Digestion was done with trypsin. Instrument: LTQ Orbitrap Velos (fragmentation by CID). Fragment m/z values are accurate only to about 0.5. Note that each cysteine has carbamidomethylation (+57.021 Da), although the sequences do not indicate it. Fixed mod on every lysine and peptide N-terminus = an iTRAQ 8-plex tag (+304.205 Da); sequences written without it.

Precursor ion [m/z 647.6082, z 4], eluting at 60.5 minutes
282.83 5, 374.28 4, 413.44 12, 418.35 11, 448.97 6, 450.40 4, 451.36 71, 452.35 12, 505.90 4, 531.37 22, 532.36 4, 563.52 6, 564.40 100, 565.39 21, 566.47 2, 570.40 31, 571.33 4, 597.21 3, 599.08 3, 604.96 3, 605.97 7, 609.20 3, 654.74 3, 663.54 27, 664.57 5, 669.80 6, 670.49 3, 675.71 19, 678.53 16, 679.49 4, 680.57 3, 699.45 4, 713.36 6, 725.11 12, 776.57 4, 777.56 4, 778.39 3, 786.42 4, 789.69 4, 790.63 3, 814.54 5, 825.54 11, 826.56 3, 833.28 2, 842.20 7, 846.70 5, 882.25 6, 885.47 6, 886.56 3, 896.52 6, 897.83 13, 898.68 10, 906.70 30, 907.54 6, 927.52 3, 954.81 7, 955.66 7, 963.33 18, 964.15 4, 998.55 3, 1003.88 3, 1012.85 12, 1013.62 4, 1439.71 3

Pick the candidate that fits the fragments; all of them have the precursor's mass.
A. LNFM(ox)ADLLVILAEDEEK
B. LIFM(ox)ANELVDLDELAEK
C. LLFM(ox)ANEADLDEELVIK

Chosen: C (LLFM(ox)ANEADLDEELVIK). Totals of matched b and y ions: 9 for A, 11 for B and 15 for C.

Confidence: secure, 99%
Annotated peaks:
282.83 → y(2)^2
413.44 → b(4)^2
418.35 → b(1)
451.36 → y(1)
452.35 → y(1) 13C
531.37 → b(2)
532.36 → b(2) 13C
564.40 → y(2)
565.39 → y(2) 13C
570.40 → b(7)^2
605.97 → b(8)^2
663.54 → y(3)
664.57 → y(3) 13C
678.53 → b(3)
679.49 → b(3) 13C
725.11 → y(10)^2
776.57 → y(4)
777.56 → b(11)^2
789.69 → y(11)^2
825.54 → b(4)
826.56 → b(4) 13C
846.70 → y(12)^2
882.25 → y(13)^2
896.52 → b(5)
897.83 → b(13)-H2O^2 or b(13)-NH3^2
906.70 → b(13)^2
963.33 → b(14)^2
1012.85 → b(15)^2